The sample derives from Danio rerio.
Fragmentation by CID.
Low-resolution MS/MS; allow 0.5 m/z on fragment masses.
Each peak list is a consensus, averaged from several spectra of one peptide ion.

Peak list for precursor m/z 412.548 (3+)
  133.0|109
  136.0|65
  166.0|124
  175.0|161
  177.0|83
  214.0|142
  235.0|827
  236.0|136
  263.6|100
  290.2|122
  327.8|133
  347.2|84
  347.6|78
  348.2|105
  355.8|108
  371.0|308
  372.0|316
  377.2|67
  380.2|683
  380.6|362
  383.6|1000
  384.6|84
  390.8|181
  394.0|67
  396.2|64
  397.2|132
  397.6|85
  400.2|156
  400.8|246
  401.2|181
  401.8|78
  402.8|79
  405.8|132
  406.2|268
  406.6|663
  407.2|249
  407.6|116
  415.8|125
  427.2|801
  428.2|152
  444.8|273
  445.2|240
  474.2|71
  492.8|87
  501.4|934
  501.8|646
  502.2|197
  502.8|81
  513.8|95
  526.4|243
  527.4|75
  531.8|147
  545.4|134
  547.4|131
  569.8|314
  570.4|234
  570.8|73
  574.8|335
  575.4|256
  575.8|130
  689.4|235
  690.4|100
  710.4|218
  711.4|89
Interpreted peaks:
- y8^2+, 501.4
- y3, 427.2
- y9^3+, 380.2
- parent-H2O^3+, 406.6
- y9^2+, 569.8
- y7^2+, 444.8
- y4, 526.4
- y5, 689.4
- b6, 710.4
- y3 isotope, 428.2
- b5, 547.4
- y2, 290.2
- b6^2+, 355.8
- b3, 348.2
- y5 isotope, 690.4
- b6 isotope, 711.4
- y4 isotope, 527.4
- imm Y, 136.0
- b7-H2O^2+, 396.2
ID: PHLAQYVHDR
Conf.: 0.99
PTMs: none
Calculated mass: 1234.6207 Da
Matched intensity: 38%
Cleavages seen: 7 of 9
Order not fixed by the main ion series: A4-Q5, D9-R10